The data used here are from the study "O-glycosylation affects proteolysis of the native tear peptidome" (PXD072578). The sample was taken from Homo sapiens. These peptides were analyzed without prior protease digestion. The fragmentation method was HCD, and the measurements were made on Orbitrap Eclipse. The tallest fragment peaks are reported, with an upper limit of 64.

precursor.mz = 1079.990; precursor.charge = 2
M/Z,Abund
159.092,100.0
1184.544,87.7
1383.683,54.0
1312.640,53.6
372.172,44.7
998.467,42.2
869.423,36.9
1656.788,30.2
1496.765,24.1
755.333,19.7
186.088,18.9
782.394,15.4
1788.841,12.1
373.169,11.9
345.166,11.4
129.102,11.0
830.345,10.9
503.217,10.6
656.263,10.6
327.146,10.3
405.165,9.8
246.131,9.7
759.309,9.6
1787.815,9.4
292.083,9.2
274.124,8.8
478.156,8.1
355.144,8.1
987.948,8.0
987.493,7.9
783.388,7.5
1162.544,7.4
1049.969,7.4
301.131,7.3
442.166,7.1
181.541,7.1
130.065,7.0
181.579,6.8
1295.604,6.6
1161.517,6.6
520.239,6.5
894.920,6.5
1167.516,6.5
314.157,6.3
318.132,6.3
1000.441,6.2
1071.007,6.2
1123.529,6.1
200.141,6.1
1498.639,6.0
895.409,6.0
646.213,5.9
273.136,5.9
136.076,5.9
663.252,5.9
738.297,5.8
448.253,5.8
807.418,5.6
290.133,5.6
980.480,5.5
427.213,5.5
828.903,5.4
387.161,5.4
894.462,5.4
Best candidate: ANWMC[+57.0215]LAKWESGYNTRAT [high]
Chemical formula: C94H139N27O28S2
Bond coverage: 11 of 17
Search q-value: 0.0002
Interpreted peaks:
ion	m/z
imm Y	136.08
imm W	159.09
b2	186.09
internal AK	200.14
internal C[+57.0215]L-CO	246.13
internal NW-CO	273.14
internal C[+57.0215]L	274.12
internal WM-CO	290.13
internal MC[+57.0215]	292.08
internal NW	301.13
internal WM	318.13
internal C[+57.0215]LA	345.17
b3-NH3	355.14
b3	372.17
internal MC[+57.0215]L	405.17
y4	448.25
b4	503.22
b5-NH3	646.21
b5	663.25
b6-NH3	759.31
y7	782.39
y14 2+	828.90
b7-NH3	830.35
y8	869.42
y9	998.47
precursor-H2O 2+	1071.01
y10-NH3	1167.52
y10	1184.54
y11-NH3	1295.60
y11	1312.64
y12	1383.68
y13	1496.77
y14	1656.79
y15	1787.82